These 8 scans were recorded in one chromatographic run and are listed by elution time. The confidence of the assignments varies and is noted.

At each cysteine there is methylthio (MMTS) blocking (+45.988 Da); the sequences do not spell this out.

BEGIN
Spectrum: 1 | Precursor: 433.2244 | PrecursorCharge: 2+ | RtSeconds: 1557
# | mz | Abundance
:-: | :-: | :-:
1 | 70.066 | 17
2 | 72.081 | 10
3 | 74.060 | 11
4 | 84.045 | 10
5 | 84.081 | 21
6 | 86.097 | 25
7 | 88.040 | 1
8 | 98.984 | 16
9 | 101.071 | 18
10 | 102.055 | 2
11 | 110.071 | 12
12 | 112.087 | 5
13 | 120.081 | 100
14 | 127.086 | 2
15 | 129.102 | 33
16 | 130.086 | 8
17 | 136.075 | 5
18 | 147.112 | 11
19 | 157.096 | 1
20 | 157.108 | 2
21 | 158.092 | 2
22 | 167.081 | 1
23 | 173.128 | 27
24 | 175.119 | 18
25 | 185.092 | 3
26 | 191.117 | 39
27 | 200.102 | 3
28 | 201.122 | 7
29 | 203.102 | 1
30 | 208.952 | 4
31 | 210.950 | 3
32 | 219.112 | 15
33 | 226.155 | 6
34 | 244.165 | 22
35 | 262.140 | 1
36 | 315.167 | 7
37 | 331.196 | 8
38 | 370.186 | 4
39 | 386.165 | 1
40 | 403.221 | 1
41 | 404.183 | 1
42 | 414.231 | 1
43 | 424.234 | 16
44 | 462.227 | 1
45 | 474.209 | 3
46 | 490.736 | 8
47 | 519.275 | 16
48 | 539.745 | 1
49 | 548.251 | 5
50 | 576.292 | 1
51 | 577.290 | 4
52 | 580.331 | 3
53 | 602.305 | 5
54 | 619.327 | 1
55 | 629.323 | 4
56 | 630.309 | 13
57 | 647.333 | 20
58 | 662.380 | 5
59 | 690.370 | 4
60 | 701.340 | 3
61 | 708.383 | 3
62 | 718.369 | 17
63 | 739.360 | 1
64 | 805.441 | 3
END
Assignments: 147.112 [y1+], 244.165 [y2+], 331.196 [y3+], 519.275 [y5+], 647.333 [y6+], 718.369 [y7+], 219.112 [b2+], 129.102 [y1-H2O+], 130.086 [y1-NH3+], 226.155 [y2-H2O+], 414.231 [y4-H2O+], 629.323 [y6-H2O+], 630.309 [y6-NH3+], 315.167 [y6-H2O++], 701.340 [y7-NH3+], 191.117 [a2+], 157.096 [internal SP-CO], 167.081 [internal SP-H2O], 185.092 [internal SP], 200.102 [internal AQ], 70.066 [immonium P], 74.060 [immonium T], 84.045 [immonium Q-NH3], 84.081 [immonium K-NH3], 101.071 [immonium Q], 120.081 [immonium F]
Suggested sequence: FAQSTSPK, probability 99%
Cleavages seen: 6 of 7
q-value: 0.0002
Protein match: SRP-independent targeting protein 1 (SND1, Q04007)
Protein positions: 18-25

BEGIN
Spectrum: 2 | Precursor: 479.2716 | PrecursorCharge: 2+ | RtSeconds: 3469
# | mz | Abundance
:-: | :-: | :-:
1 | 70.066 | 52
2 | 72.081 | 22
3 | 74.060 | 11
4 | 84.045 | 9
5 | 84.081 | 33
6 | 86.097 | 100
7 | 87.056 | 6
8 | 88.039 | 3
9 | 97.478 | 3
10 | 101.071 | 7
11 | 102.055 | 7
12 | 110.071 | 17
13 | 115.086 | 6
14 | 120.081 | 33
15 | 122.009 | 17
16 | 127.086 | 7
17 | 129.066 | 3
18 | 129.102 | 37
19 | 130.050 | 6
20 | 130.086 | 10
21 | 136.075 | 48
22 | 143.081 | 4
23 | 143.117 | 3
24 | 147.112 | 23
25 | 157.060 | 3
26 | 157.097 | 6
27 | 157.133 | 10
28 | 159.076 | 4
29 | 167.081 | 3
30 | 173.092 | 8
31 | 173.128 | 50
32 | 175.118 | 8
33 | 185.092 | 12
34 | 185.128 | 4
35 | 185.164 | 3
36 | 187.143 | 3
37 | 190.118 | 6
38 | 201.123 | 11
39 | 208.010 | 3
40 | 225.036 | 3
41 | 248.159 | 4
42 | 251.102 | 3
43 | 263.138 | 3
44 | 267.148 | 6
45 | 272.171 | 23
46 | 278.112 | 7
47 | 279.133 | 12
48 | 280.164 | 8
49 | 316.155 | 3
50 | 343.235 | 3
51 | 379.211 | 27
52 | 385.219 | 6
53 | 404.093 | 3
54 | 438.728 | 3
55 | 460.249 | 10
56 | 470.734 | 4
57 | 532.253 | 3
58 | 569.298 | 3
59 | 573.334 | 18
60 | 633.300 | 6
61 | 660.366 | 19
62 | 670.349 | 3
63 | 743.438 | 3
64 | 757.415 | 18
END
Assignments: 147.112 [y1+], 460.249 [y4+], 573.334 [y5+], 660.366 [y6+], 757.415 [y7+], 379.211 [y7++], 201.123 [b2+], 129.102 [y1-H2O+], 130.086 [y1-NH3+], 385.219 [y3-H2O+], 280.164 [b3-H2O+], 173.128 [a2+], 157.097 [internal PS-CO], 167.081 [internal PS-H2O], 185.092 [internal PS], 70.066 [immonium P], 84.045 [immonium Q-NH3], 84.081 [immonium K-NH3], 86.097 [immonium L/I], 101.071 [immonium Q]
Suggested sequence: SLPSLGQQK, probability 99%
Cleavages seen: 5 of 8
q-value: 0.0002
Protein match: Cytoplasmic tRNA 2-thiolation protein 2 (NCS2, P53923)
Protein positions: 309-317

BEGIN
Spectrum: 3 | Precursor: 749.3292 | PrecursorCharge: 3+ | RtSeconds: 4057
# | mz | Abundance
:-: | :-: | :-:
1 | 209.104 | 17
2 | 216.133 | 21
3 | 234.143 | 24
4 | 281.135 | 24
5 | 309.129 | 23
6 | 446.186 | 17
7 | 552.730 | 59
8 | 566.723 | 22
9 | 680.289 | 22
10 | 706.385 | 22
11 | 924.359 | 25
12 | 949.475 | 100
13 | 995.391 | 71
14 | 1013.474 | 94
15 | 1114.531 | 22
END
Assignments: 234.143 [y2+], 1013.474 [y8+], 1114.531 [y9+], 309.129 [b4+], 446.186 [b5+], 680.289 [b7+], 924.359 [b9+], 995.391 [b10+], 566.723 [b11++], 216.133 [y2-H2O+], 949.475 [y8-CH4SO+], 281.135 [a4+], 209.104 [internal AH]
Suggested sequence: GGGHHSFEDAHTPM(+15.99)LQMYSK, probability 55%; else GGGHHSFEDAHTPMLQM(+15.99)YSK, probability 35%
Protein match: Fatty acid synthase subunit beta (FAS1, P07149)
Protein positions: 737-756

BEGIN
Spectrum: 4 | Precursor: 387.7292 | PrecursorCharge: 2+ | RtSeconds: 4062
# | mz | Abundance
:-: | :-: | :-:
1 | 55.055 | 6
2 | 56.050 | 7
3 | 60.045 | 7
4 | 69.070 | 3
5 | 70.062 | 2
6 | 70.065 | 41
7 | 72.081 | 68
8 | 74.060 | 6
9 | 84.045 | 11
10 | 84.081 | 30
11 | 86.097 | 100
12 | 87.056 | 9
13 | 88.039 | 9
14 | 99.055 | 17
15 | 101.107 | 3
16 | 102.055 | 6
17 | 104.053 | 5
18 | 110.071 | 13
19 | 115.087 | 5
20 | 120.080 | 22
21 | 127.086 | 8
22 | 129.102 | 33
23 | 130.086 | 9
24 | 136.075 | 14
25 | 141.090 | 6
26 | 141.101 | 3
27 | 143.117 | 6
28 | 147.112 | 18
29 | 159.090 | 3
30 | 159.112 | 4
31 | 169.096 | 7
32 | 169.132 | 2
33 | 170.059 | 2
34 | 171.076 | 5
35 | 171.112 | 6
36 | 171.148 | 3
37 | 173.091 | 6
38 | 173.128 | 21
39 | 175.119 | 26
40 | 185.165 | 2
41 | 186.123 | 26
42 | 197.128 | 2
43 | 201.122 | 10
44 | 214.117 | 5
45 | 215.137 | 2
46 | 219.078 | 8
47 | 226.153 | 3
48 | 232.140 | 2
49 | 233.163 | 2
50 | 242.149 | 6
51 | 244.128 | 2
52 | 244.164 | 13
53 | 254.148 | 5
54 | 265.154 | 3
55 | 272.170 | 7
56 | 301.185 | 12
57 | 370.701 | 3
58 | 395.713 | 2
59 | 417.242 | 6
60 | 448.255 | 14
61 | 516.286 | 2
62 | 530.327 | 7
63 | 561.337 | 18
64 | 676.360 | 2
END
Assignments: 147.112 [y1+], 244.164 [y2+], 301.185 [y3+], 448.255 [y4+], 561.337 [y5+], 214.117 [b2+], 129.102 [y1-H2O+], 130.086 [y1-NH3+], 226.153 [y2-H2O+], 87.056 [a1+], 186.123 [a2+], 70.065 [immonium P], 72.081 [immonium V], 84.081 [immonium K-NH3], 86.097 [immonium L/I], 101.107 [immonium K], 120.080 [immonium F]
Suggested sequence: NVIFGPK, probability 99%
Cleavages seen: 5 of 6
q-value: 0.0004
Protein match: Uncharacterized protein TRE1 (TRE1, Q08919)
Protein positions: 716-722

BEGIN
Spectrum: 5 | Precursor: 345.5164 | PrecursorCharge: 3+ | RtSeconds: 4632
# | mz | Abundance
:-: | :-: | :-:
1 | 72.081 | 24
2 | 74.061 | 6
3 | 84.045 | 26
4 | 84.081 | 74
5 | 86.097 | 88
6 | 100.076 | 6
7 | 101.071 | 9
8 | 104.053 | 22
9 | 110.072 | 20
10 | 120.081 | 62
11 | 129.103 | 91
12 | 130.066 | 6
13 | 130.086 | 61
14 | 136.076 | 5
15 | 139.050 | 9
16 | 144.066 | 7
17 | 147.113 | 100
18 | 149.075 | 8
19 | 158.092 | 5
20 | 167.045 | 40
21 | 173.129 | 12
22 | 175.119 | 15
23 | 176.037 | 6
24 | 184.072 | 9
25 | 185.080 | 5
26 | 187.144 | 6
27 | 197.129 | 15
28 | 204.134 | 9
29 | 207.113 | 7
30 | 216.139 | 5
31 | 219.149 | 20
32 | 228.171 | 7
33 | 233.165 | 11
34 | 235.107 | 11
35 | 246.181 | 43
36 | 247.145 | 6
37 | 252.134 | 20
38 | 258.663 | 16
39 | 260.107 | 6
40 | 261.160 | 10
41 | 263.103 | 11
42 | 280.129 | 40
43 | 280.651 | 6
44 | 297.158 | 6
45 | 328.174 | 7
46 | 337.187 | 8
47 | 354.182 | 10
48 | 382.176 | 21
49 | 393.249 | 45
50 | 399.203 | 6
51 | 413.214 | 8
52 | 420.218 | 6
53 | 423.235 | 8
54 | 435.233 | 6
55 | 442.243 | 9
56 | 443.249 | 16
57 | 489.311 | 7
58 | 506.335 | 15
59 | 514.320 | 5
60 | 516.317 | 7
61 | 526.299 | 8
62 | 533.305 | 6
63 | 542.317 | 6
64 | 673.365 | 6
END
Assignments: 147.113 [y1+], 74.061 [y1++], 187.144 [y3++], 129.103 [y1-H2O+], 130.086 [y1-NH3+], 84.045 [immonium E-H2O], 84.081 [immonium K-NH3], 86.097 [immonium L/I]
Suggested sequence: KESDSDLIK, probability 25%; else none of these, probability 75%

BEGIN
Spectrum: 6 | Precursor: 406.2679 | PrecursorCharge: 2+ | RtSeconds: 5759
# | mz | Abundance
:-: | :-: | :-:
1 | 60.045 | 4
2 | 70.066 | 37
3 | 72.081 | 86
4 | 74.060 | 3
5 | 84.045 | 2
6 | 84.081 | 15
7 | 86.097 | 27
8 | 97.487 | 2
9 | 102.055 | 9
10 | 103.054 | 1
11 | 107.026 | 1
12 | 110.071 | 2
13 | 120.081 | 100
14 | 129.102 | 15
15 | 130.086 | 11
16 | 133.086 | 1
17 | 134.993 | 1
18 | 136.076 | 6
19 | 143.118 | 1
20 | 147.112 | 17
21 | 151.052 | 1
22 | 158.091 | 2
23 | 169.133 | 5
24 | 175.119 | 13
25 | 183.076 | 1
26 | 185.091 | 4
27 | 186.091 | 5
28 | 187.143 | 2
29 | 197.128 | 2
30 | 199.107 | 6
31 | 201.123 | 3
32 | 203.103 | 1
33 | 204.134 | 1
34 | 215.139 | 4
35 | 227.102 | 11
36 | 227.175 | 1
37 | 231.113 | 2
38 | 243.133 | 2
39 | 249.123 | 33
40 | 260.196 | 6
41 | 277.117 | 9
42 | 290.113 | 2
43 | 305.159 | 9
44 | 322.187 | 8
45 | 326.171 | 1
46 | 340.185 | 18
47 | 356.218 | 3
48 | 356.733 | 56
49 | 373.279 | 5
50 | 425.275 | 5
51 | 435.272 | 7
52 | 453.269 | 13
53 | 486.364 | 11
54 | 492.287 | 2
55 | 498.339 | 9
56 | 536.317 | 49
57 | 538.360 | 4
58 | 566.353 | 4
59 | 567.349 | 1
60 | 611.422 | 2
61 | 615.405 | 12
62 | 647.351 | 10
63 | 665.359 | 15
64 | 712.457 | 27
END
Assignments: 147.112 [y1+], 260.196 [y2+], 373.279 [y3+], 486.364 [y4+], 615.405 [y5+], 712.457 [y6+], 356.733 [y6++], 197.128 [b2+], 326.171 [b3+], 129.102 [y1-H2O+], 130.086 [y1-NH3+], 169.133 [a2+], 199.107 [internal PE-CO], 215.139 [internal EL-CO], 227.102 [internal PE], 227.175 [internal LL], 243.133 [internal EL], 340.185 [internal PEL], 356.218 [internal ELL], 453.269 [internal PELL], 566.353 [internal PELLL], 70.066 [immonium P], 72.081 [immonium V], 84.045 [immonium E-H2O], 84.081 [immonium K-NH3], 86.097 [immonium L/I], 102.055 [immonium E]
Suggested sequence: VPELLLK, probability 99%
Cleavages seen: 6 of 6
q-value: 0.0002
Protein match: Ribosomal RNA-processing protein 12 (RRP12, Q12754)
Protein positions: 966-972

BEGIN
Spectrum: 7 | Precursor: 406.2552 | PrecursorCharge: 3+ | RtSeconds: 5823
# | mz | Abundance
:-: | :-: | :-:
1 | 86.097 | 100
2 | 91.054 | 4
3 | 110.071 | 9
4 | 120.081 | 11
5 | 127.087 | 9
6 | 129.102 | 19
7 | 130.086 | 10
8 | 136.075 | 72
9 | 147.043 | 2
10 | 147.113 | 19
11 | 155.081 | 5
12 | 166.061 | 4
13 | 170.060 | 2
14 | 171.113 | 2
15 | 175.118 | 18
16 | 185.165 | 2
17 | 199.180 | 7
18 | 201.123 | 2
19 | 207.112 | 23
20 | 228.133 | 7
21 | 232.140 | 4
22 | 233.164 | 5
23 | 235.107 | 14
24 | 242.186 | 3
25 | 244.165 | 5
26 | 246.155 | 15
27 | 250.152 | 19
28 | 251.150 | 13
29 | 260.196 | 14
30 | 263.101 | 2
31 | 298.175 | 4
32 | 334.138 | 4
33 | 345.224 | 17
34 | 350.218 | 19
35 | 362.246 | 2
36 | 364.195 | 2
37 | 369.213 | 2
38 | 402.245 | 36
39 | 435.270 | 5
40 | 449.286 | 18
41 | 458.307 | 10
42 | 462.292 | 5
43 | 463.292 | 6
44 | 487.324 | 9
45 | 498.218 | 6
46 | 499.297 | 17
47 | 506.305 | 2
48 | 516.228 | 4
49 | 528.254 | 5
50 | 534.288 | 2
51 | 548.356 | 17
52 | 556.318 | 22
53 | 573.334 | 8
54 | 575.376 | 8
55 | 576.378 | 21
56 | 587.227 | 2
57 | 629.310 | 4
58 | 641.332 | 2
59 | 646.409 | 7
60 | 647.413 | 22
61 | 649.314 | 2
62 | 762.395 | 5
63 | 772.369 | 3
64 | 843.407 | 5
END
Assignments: 175.118 [y1+], 232.140 [y2+], 345.224 [y3+], 402.245 [y4+], 499.297 [y5+], 250.152 [y5++], 556.318 [y6+], 251.150 [b2+], 350.218 [b3+], 449.286 [b4+], 548.356 [b5+], 127.087 [internal GP-CO], 155.081 [internal GP], 171.113 [internal IG], 228.133 [internal GLG], 435.270 [internal HVVV], 86.097 [immonium L/I], 110.071 [immonium H]
Suggested sequence: IHVVVIGPGLGR, probability 99%
Cleavages seen: 10 of 11
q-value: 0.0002
Protein match: ATP-dependent (S)-NAD(P)H-hydrate dehydratase (NNR2, P36059)
Protein positions: 113-124

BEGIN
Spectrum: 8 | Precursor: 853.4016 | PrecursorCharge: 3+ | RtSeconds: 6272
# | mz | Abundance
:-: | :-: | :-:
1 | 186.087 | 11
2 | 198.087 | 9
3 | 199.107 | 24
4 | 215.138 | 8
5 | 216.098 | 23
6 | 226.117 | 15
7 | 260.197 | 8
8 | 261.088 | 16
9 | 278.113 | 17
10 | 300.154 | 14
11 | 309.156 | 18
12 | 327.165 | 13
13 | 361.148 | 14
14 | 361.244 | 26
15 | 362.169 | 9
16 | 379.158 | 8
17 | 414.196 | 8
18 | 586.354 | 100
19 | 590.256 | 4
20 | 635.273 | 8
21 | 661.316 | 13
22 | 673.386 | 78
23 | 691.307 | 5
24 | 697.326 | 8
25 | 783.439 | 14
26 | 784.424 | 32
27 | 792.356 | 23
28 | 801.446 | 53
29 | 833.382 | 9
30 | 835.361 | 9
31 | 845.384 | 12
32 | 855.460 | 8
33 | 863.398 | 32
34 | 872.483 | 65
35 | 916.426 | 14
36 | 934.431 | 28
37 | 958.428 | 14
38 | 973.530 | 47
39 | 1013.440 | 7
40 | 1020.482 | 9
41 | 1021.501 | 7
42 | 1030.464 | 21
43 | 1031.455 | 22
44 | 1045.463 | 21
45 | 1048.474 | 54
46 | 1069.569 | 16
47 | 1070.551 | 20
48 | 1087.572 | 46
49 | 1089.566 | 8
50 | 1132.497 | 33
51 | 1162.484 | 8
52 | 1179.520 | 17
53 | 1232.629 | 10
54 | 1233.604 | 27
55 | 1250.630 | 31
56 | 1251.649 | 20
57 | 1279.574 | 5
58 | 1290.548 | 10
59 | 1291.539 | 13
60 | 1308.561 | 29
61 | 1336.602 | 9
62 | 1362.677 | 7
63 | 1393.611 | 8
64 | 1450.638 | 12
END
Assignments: 260.197 [y2+], 361.244 [y3+], 586.354 [y5+], 673.386 [y6+], 801.446 [y7+], 872.483 [y8+], 973.530 [y9+], 1087.572 [y10+], 1250.630 [y11+], 199.107 [b2+], 300.154 [b3+], 661.316 [b6+], 792.356 [b7+], 863.398 [b8+], 934.431 [b9+], 1048.474 [b10+], 1179.520 [b11+], 1308.561 [b12+], 783.439 [y7-H2O+], 784.424 [y7-NH3+], 855.460 [y8-NH3+], 1069.569 [y10-H2O+], 1070.551 [y10-NH3+], 1232.629 [y11-H2O+], 1233.604 [y11-NH3+], 845.384 [b8-H2O+], 916.426 [b9-H2O+], 1030.464 [b10-H2O+], 1031.455 [b10-NH3+], 1162.484 [b11-NH3+], 1290.548 [b12-H2O+], 1291.539 [b12-NH3+], 1020.482 [a10+], 186.087 [internal AN], 198.087 [internal NT-H2O], 215.138 [internal TL], 216.098 [internal NT], 226.117 [internal PQ], 261.088 [internal ME], 278.113 [internal YN], 309.156 [internal PQT-H2O], 327.165 [internal PQT], 361.148 [internal YNT-H2O], 362.169 [internal PTY], 379.158 [internal YNT], 414.196 [internal SPQT], 691.307 [internal PTPTYM]
Suggested sequence: TPTPTYMAANMEYNTAQSPQTLK, probability 99%
Cleavages seen: 17 of 22
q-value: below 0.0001
Protein match: Guanine nucleotide-binding protein subunit beta (STE4, P18851)
Protein positions: 318-340
Likely co-fragmented peptide: GSLGGGFSSGGFSGGSFSR (2+), giving 697.326 [y7+], 1045.463 [y11+], 1132.497 [y12+], 1279.574 [y13+], 1393.611 [y15+], 1450.638 [y16+]

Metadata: The sample originates from Saccharomyces cerevisiae. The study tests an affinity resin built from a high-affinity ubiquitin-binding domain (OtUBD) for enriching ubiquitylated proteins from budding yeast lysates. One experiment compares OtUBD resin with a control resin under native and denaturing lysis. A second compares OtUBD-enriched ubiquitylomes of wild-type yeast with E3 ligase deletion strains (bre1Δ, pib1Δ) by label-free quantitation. Protein cleavage by trypsin. The spectra were recorded on Q Exactive.